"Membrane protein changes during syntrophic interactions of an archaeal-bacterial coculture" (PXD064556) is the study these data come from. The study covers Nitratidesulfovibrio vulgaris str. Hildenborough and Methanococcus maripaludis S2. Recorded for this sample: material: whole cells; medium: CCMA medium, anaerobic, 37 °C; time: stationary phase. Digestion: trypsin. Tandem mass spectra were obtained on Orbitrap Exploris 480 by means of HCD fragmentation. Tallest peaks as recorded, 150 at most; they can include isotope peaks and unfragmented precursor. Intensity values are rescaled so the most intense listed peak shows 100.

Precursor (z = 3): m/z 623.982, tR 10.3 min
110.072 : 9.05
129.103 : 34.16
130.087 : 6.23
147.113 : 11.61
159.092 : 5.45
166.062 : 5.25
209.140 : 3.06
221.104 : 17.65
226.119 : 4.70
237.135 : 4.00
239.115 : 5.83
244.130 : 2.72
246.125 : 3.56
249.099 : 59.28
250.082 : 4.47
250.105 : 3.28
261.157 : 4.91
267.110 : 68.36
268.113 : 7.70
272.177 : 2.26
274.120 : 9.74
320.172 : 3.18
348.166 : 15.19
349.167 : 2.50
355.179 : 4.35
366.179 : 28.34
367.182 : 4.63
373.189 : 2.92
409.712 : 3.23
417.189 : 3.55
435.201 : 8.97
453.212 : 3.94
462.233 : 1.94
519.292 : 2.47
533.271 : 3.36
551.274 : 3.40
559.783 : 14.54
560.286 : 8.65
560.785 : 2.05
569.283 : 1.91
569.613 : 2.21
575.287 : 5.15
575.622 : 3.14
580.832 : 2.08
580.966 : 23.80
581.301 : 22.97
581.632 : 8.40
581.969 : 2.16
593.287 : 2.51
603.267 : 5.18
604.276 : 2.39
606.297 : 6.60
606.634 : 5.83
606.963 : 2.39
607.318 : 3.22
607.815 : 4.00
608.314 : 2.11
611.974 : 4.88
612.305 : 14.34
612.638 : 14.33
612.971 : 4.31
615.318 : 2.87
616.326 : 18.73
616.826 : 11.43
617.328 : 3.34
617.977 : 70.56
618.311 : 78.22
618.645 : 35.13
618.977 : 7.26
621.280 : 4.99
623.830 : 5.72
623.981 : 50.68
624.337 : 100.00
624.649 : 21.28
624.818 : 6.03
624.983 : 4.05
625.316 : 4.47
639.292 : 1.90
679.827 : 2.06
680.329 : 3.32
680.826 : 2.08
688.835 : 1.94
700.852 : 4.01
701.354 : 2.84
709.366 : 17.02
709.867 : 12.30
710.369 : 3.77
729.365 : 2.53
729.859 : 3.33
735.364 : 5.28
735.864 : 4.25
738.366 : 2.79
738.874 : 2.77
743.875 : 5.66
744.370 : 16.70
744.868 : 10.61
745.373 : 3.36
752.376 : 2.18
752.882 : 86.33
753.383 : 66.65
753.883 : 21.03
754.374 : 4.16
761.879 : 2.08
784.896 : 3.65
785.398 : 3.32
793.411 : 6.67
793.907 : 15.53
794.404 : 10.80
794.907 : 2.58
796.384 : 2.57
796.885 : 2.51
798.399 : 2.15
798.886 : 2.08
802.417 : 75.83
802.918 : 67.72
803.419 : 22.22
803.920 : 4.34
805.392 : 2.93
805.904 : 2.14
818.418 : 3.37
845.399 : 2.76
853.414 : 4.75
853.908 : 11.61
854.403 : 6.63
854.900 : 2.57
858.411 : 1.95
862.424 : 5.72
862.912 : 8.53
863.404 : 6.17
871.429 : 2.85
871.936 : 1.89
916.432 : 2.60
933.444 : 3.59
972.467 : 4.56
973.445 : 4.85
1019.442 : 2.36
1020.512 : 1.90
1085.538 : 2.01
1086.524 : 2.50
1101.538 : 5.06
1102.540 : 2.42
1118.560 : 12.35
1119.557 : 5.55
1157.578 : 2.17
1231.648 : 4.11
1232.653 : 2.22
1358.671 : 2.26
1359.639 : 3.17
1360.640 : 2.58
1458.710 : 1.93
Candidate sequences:
#1 EHVSWIGKDREANSNK | confident, 99%
Mods: none
Formula: C79H124N26O27
Theoretical neutral mass: 1868.9129 Da
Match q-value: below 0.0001
Protein match: Heterodisulfide reductase, A subunit (hdrA, Q729E9)
Species: Nitratidesulfovibrio vulgaris
Residues whose order the peaks leave open: G7-K8, R10-E11
Matched peaks:
  110.072 Imm-H
  129.103 y1-H2O+
  130.087 y1-NH3+
  147.113 y1+
  159.092 Imm-W
  209.140 internal HV-CO
  237.135 internal HV
  239.115 a2+
  244.130 y2-NH3+
  246.125 internal SW-CO
  249.099 b2-H2O+
  250.105 b2-H2O+ iso1
  261.157 y2+
  267.110 b2+
  268.113 b2+ iso1
  274.120 internal SW
  348.166 b3-H2O+
  349.167 b3-H2O+ iso1
  355.179 internal VSW-H2O
  366.179 b3+
  367.182 b3+ iso1
  373.189 internal VSW
  409.712 y7++
  435.201 b4-H2O+
  453.212 b4+
  462.233 y4+
  533.271 y5+
  551.274 y10-NH3++
  559.783 y10++
  560.286 y10++ iso1
  560.785 y10++ iso2
  580.966 y15+++
  581.301 y15+++ iso1
  581.632 y15+++ iso2
  581.969 y15+++ iso3
  607.318 y11-H2O++
  607.815 y11-NH3++
  608.314 y11-NH3++ iso1
  616.326 y11++
  616.826 y11++ iso1
  617.328 y11++ iso2
  617.977 precursor-H2O+++
  618.311 precursor-H2O+++ iso1
  618.645 precursor-H2O+++ iso2
  618.977 precursor-H2O+++ iso3
  621.280 b5-H2O+
  623.981 precursor+++
  639.292 b5+
  700.852 y12-NH3++
  701.354 y12-NH3++ iso1
  709.366 y12++
  709.867 y12++ iso1
  710.369 y12++ iso2
  743.875 y13-H2O++
  744.370 y13-NH3++
  744.868 y13-NH3++ iso1
  745.373 y13-NH3++ iso2
  752.376 b6+
  752.882 y13++
  753.383 y13++ iso1
  753.883 y13++ iso2
  761.879 b13++
  793.411 y14-H2O++
  793.907 y14-NH3++
  794.404 y14-NH3++ iso1
  794.907 y14-NH3++ iso2
  796.384 b14-H2O++
  796.885 b14-H2O++ iso1
  802.417 y14++
  802.918 y14++ iso1
  803.419 y14++ iso2
  803.920 y14++ iso3
  805.392 b14++
  818.418 y7+
  853.414 b15-H2O++
  853.908 b15-NH3++
  854.403 b15-NH3++ iso1
  854.900 b15-NH3++ iso2
  933.444 y8+
  1101.538 y10-NH3+
  1102.540 y10-NH3+ iso1
  1118.560 y10+
  1119.557 y10+ iso1
  1231.648 y11+
  1232.653 y11+ iso1